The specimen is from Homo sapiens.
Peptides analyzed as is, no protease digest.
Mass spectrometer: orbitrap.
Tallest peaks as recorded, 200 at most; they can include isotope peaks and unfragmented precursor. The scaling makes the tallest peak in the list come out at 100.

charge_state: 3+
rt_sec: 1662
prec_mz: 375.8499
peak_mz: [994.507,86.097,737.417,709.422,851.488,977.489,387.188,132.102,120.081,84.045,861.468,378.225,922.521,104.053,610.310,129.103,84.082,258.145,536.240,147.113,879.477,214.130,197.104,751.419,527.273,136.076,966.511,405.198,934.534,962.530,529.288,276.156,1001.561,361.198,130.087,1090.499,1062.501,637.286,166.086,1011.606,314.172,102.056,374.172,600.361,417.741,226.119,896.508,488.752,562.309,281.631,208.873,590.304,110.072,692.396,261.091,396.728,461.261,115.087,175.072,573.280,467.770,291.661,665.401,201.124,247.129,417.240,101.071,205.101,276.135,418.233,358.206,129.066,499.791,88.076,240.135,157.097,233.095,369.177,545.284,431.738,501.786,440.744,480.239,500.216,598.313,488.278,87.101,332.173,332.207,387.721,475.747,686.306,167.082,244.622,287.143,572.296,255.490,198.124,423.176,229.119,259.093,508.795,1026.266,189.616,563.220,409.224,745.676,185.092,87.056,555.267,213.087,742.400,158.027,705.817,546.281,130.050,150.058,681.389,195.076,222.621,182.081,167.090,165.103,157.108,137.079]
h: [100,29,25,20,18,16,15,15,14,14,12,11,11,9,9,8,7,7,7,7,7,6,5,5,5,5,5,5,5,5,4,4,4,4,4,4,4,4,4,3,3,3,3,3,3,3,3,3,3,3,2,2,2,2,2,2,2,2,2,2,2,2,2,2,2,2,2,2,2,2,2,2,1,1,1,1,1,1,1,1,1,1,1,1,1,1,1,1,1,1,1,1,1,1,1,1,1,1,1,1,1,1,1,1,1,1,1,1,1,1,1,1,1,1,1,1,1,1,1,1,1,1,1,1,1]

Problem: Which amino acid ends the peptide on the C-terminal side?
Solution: It is lysine (K).

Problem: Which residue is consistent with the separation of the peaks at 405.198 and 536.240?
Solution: The step is 131.042; methionine (M) has residue mass 131.040 and matches it.

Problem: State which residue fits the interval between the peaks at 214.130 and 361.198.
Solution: A difference of 147.068 is observed; it matches phenylalanine (F), residue mass 147.068.

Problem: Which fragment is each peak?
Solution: 147.113 y1, 276.156 y2, 405.198 y3, 536.240 y4, 637.286 y5, 214.130 b2, 361.198 b3, 590.304 b5, 129.103 y1-H2O, 130.087 y1-NH3, 258.145 y2-H2O, 387.188 y3-H2O, 374.172 y6-H2O 2+, 197.104 b2-NH3, 572.296 b5-H2O, 573.280 b5-NH3, 287.143 b5-NH3 2+, 562.309 a5, 84.045 imm(E-H2O), 84.082 imm(K-NH3), 101.071 imm(Q), 102.056 imm(E), 104.053 imm(M), 120.081 imm(F)

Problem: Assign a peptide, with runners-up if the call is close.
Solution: GRFQTMEEK
Assignment confidence: 99%

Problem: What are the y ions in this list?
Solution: y1, y2, y3, y4 and y5.